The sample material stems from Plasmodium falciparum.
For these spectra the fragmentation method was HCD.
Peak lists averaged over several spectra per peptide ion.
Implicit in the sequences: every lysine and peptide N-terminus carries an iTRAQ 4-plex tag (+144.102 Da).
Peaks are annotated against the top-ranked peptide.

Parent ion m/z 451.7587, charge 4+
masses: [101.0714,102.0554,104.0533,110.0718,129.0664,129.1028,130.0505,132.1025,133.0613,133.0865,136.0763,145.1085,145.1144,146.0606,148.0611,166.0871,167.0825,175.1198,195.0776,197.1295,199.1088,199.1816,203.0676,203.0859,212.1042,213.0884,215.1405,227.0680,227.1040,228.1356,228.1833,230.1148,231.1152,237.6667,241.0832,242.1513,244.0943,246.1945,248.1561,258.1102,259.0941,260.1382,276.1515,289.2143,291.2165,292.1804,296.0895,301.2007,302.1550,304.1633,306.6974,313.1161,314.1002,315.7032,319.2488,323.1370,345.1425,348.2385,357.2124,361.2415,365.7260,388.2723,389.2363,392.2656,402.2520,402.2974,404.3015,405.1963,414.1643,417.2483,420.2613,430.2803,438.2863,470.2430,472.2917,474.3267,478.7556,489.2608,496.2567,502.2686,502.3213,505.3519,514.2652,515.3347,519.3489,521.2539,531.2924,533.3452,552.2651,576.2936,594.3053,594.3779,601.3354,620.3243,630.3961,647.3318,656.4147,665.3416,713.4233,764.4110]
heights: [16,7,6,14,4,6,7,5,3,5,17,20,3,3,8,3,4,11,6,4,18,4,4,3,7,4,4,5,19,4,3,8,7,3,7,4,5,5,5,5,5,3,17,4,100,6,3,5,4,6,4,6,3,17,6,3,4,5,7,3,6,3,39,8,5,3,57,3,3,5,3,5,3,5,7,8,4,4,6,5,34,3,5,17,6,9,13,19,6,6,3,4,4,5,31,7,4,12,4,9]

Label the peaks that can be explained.
y1 +K 291.22, y2 +I 404.30, y3 +E 533.35, y4^2 +P 315.70, b1 +M 276.15, b2 +L 389.24, b3 +I 502.32, y3-18 515.33, y4-18^2 306.70, b5-18 713.42, a1 248.16, a2 361.24, a3 474.33, PE-28 internal 199.11, DS internal 203.07, QT-18 internal 212.10, PE internal 227.10, QT internal 230.11, IQ internal 242.15, QD internal 244.09, TQD internal 345.14, immonium Q 101.07, immonium E 102.06, immonium M 104.05, tag ion 145.11

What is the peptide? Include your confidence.
  MLIQTQDSIPEIK 0.99

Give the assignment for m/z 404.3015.
m/z 404.3015 is labelled y2, which refers to the last 2 residues (IK), charge 1+.

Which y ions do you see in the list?
y1, y2, y3 and y4.

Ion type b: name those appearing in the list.
b1, b2 and b3.